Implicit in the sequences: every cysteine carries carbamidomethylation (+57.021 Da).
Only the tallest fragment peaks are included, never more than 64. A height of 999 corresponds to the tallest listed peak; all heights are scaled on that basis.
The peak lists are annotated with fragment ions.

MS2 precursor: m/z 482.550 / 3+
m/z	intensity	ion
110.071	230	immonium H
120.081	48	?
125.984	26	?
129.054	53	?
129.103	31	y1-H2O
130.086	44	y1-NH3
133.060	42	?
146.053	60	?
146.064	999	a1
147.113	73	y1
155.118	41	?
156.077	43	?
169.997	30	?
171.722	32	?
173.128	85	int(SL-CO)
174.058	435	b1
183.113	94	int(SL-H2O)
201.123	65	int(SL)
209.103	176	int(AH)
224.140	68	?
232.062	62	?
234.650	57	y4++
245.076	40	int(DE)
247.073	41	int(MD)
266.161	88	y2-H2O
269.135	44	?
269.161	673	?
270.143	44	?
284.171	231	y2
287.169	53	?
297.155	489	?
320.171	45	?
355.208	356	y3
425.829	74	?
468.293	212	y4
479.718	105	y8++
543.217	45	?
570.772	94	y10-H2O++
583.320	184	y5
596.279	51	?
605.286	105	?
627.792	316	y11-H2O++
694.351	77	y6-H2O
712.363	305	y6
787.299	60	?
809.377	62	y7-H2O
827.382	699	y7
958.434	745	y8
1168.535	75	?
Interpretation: [Acetyl]-MNSLMDEDIAHK, very strong
Formula: C59H96N16O22S2 | Theoretical neutral mass: 1444.6327 Da | Share of listed intensity explained: 72% | Backbone bonds with an ion: 9 of 11 | Protein match: Glutamate receptor ionotropic, delta-1 (GRID1, Q9ULK0) | Position in protein: 880-891 | Residues the ladder does not order: N2-L4

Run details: Organism of origin: Homo sapiens. Enzyme: trypsin. Dissociation method: HCD.